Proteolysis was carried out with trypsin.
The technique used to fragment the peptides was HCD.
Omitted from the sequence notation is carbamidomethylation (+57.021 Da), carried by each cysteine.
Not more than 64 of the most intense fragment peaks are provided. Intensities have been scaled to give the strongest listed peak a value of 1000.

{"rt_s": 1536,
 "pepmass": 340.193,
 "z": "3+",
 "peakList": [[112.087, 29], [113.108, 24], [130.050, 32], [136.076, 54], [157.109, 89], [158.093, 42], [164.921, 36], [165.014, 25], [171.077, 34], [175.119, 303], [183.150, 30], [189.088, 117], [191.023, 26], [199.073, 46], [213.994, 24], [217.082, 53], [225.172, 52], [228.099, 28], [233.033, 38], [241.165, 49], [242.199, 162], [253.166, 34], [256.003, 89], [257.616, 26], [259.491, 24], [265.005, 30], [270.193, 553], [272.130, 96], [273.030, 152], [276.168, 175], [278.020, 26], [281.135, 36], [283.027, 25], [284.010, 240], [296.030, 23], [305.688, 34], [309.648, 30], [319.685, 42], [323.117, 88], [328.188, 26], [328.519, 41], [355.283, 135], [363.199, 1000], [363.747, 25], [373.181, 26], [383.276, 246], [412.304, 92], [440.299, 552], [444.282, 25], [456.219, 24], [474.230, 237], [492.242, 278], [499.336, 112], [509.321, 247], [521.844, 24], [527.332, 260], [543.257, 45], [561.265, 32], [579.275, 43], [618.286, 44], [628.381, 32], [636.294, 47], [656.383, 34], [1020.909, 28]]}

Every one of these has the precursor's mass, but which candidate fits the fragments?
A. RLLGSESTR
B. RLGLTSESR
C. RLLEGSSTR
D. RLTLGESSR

A

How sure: secure, 99%
Annotated peaks:
175.119 → y1
276.168 → y2
363.199 → y3
492.242 → y4
579.275 → y5
636.294 → y6
270.193 → b2
383.276 → b3
440.299 → b4
527.332 → b5
157.109 → y1-H2O
158.093 → y1-NH3
474.230 → y4-H2O
561.265 → y5-H2O
281.135 → y5-H2O++
618.286 → y6-H2O
309.648 → y6-H2O++
253.166 → b2-NH3
509.321 → b5-H2O
319.685 → b6-H2O++
242.199 → a2
355.283 → a3
412.304 → a4
499.336 → a5
171.077 → internal ST-H2O
189.088 → internal ST
199.073 → internal SE-H2O
217.082 → internal SE
112.087 → imm. R-NH3